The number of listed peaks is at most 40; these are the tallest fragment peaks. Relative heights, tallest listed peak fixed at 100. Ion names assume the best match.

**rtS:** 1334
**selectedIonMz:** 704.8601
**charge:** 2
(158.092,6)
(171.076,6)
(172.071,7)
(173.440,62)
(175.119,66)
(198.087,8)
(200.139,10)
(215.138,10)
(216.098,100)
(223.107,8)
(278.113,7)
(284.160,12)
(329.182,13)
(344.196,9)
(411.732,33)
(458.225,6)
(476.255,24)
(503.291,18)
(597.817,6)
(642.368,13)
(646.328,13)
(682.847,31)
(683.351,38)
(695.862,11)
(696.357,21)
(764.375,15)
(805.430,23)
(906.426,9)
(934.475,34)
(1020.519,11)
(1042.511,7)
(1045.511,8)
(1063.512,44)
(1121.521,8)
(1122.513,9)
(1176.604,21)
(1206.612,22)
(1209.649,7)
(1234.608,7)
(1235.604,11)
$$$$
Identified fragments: [(158.09, "y1-NH3"), (175.12, "y1"), (198.09, "b2-H2O"), (216.10, "b2"), (329.18, "b3"), (411.73, "y6²⁺"), (458.23, "b4"), (476.26, "y7²⁺"), (503.29, "y4"), (642.37, "y5-NH3"), (695.86, "precursor-H2O²⁺"), (805.43, "y6-NH3"), (906.43, "b7"), (934.48, "y7-NH3"), (1063.51, "y8-NH3"), (1121.52, "b9"), (1176.60, "y9-NH3"), (1206.61, "a10"), (1234.61, "b10"), (1235.60, "b10+i")]
Matches:
- TNIEEYRSQIR, very high, 99%
Modifications: none
Formula: C59H97N19O21
Calculated monoisotopic mass: 1407.7106 Da
Share of listed intensity explained: 62%
Source protein: DNA gyrase subunit A (gyrA, Q18C90)
Location: 720-730
Species: Clostridioides difficile
Neutral mass: 1407.706 Da

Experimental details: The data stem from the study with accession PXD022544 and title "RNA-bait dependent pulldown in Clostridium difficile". In terms of species, the sample is from Clostridioides difficile 630. Sample details: strain: 630; material: cell lysate; extract: RNA-bait pull-down eluate (streptavidin beads). The peptides result from digestion with trypsin. Instrument: Orbitrap Fusion; fragmentation: HCD.